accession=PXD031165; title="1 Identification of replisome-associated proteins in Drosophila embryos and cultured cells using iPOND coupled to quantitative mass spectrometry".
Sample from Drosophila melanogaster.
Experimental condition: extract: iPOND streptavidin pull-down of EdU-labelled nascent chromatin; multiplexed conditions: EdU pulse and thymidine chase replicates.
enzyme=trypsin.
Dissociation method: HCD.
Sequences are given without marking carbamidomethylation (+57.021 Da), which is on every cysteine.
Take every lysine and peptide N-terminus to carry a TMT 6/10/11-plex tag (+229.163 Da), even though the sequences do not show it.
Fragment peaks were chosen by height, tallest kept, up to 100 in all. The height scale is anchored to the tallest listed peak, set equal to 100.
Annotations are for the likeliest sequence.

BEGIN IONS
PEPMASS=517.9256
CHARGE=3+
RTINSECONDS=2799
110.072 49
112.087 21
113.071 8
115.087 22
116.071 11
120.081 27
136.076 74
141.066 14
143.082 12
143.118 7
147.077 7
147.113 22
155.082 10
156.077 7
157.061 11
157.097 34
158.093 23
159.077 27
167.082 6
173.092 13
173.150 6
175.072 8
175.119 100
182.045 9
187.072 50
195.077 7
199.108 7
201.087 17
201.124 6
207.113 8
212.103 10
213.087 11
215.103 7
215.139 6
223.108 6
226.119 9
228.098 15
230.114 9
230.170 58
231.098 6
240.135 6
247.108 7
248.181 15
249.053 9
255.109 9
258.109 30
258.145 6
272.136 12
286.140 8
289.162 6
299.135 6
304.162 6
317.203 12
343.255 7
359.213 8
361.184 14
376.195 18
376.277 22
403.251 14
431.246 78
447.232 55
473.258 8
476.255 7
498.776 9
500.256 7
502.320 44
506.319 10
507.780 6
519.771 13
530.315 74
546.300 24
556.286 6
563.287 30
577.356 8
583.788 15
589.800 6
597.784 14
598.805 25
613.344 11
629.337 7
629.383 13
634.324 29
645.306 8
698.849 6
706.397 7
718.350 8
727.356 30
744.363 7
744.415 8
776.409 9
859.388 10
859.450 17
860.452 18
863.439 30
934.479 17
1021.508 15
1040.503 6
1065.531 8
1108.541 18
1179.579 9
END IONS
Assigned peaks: 175.119 is y1, 289.162 is y2, 376.195 is y3, 447.232 is y4, 546.300 is y5, 317.203 is b1, 431.246 is b2, 530.315 is b3, 629.383 is b4, 744.415 is b5, 158.093 is y1-17, 272.136 is y2-17, 629.337 is y6-64, 744.363 is y7-64, 859.388 is y8-64, 403.251 is a2, 502.320 is a3, 240.135 is int(VAS-18), 258.145 is int(VAS), 112.087 is immonium R-17, 230.170 is cleaved tag
Shortlist:
1) SNVVDDM[Oxidation]VASNR, probability 99%
Modified residues: oxidation on M7; Formula: C59[13C]4H107N18[15N]O24S; Calculated mass: 1550.7562 Da; Error: -0.8 ppm; Share of listed intensity explained: 35%; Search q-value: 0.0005; From protein: Inositol-3-phosphate synthase (Inos, O97477); Residues: 361-372; Order taken from the database: D6-M7